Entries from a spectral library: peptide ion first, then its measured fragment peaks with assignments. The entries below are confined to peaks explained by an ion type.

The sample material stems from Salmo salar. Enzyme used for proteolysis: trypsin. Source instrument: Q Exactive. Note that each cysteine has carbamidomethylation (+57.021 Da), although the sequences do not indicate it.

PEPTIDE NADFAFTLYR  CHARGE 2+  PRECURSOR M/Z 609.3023
158.093 <85> [a2]
169.061 <46> [b2-NH3]
175.119 <51> [y1]
186.087 <94> [b2]
284.087 <20> [b3-NH3]
301.114 <36> [b3]
321.156 <28> [y2-NH3]
334.140 <15> [internal ADF]
338.184 <17> [y2]
434.242 <10> [y3-NH3]
451.267 <19> [y3]
535.290 <6> [y4-NH3]
552.314 <49> [y4]
681.375 <7> [y5-H2O]
699.383 <93> [y5]
770.420 <98> [y6]
917.487 <100> [y7]
1014.507 <5> [y8-H2O]
1015.511 <6> [y8-H2O isotope]
1032.515 <87> [y8]
1103.548 <10> [y9]
Match probability: 99%

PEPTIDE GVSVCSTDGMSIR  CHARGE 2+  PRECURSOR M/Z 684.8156
157.097 <30> [b2]
175.119 <33> [y1]
226.118 <45> [b3-H2O]
325.187 <16> [b4-H2O]
375.235 <18> [y3]
563.296 <87> [y5]
678.324 <25> [y6]
762.342 <3> [y7-NH3]
779.369 <29> [y7]
866.401 <80> [y8]
1008.419 <4> [y9-H2O]
1009.408 <16> [y9-NH3]
1026.432 <100> [y9]
1125.502 <16> [y10]
1212.526 <19> [y11]
Match probability: 99%